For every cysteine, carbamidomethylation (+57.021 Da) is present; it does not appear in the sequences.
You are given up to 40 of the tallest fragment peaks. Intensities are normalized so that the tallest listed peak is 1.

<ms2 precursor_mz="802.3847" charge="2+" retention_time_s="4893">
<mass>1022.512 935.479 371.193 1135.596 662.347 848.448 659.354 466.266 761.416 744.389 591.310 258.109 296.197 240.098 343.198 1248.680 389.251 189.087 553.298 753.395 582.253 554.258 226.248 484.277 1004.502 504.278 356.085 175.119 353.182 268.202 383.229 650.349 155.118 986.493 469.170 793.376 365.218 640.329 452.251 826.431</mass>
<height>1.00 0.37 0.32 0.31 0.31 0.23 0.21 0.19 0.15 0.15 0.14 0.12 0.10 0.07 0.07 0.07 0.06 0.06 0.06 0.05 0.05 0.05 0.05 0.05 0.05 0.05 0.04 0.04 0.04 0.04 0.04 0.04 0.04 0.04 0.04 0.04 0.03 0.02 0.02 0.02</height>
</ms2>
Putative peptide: TSS(+79.97)LLSSSVASDTLR (very high)
Mods: phosphorylation on S3 | Calculated mass: 1602.7502 Da | Precursor neutral mass: 1602.755 Da | Order not shown by the fragments: T1-S2, T13-L14
Fragment assignments:
* 175.119 = y1
* 389.251 = y3
* 504.278 = y4
* 591.310 = y5
* 662.347 = y6
* 761.416 = y7
* 848.448 = y8
* 935.479 = y9
* 1022.512 = y10
* 1135.596 = y11
* 1248.680 = y12
* 189.087 = b2
* 356.085 = b3
* 469.170 = b4
* 582.253 = b5
* 744.389 = y7-NH3
* 1004.502 = y10-H2O
* 659.354 = y13-H3PO4^2
* 258.109 = b3-H3PO4
* 371.193 = b4-H3PO4
* 484.277 = b5-H3PO4
* 554.258 = a5
* 753.395 = prec-H3PO4^2
* 793.376 = prec-H2O^2

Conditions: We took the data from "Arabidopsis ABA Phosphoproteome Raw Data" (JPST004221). The analysed material came from Arabidopsis thaliana. Recorded for this sample: strain: Col-0; genotype: wild type; material: shoot; treatment: abscisic acid (ABA); dose: 50 µM; time: 90 min; extract: phosphopeptide enrichment (HAMMOC). Proteolytic enzyme: trypsin. The spectra come from Q Exactive, and fragmentation was by HCD.